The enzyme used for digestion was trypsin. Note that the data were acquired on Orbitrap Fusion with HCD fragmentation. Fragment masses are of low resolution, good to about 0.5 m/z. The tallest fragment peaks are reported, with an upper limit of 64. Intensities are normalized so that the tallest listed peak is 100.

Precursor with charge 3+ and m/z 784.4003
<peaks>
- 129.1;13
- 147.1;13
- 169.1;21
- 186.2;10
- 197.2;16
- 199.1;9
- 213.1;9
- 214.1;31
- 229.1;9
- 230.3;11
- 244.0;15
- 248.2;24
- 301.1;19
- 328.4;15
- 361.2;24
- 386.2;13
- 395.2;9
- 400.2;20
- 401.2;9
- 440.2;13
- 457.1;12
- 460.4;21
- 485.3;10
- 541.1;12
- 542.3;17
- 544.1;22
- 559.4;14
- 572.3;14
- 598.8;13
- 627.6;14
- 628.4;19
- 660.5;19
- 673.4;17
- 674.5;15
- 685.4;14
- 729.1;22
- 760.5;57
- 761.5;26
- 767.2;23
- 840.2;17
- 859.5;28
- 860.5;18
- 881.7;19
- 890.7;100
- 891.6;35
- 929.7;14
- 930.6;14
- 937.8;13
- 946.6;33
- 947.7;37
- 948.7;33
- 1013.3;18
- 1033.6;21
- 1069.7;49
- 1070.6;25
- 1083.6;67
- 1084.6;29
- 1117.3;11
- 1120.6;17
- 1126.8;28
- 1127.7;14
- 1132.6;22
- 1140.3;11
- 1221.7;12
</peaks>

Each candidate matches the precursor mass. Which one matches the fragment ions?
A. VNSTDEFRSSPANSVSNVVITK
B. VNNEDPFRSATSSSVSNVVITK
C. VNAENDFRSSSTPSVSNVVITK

Which one? B, VNNEDPFRSATSSSVSNVVITK. The b and y ions that match come to 15 for A, 22 for B and 16 for C.

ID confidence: secure, 99%
Interpreted peaks: 147.1 is y1, 248.2 is y2, 361.2 is y3, 460.4 is y4, 559.4 is y5, 673.4 is y6, 760.5 is y7, 859.5 is y8, 946.6 is y9, 1033.6 is y10, 1120.6 is y11, 1221.7 is y12, 890.7 is y17²⁺, 947.7 is y18²⁺, 1069.7 is y20²⁺, 1126.8 is y21²⁺, 214.1 is b2, 457.1 is b4, 572.3 is b5, 840.2 is b16²⁺, 129.1 is y1-H2O, 542.3 is y5-NH3, 881.7 is y17-H2O²⁺, 186.2 is a2, 761.5 is y7 M+1, 860.5 is y8 M+1